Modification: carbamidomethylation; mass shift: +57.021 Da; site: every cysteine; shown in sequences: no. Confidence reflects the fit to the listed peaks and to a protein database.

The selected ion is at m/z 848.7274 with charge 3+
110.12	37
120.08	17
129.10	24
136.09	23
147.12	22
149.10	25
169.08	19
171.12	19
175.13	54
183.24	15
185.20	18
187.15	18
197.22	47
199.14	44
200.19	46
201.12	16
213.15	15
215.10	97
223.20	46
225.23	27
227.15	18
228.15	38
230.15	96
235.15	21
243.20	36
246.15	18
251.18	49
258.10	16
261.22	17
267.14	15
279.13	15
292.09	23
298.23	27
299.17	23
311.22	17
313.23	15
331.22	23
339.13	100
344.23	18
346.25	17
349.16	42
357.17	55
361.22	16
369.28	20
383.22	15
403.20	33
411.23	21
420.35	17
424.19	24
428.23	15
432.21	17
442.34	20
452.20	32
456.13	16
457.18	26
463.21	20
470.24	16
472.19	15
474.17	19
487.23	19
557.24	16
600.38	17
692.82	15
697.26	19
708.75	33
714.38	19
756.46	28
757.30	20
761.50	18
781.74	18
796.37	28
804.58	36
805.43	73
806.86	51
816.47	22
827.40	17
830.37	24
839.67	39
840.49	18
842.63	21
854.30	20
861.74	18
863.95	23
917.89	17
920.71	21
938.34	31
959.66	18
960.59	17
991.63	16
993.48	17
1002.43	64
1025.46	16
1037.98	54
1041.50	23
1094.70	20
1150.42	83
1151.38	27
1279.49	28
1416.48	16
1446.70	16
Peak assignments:
* 175.13 = y1
* 403.20 = y3
* 938.34 = y7
* 1150.42 = y9
* 1279.49 = y10
* 708.75 = y11^2
* 806.86 = y13^2
* 863.95 = y14^2
* 1002.43 = y16^2
* 1037.98 = y17^2
* 1094.70 = y18^2
* 243.20 = b2
* 357.17 = b3
* 470.24 = b4
* 339.13 = b3-H2O
* 452.20 = b4-H2O
* 215.10 = a2
* 110.12 = immonium H
* 136.09 = immonium Y
* 1151.38 = y9+i
Possible identities:
1. EINLAYNNPVHEPDYQEDLDR - confident, 99%
Modified residues: none
Calculated mass: 2543.1565 Da
Backbone bonds with an ion: 12 of 20
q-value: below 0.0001
Protein's organism: Salmonella phage

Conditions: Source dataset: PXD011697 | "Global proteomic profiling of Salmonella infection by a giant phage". This sample is of Salmonella phage SPN3US origin. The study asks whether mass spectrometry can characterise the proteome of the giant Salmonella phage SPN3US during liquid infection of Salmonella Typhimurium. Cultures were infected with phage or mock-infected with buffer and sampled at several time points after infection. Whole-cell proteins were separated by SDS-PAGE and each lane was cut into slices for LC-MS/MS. The digesting enzyme was trypsin. Acquisition instrument: Orbitrap Fusion Lumos. MS2 resolution: low (0.5 m/z tolerance).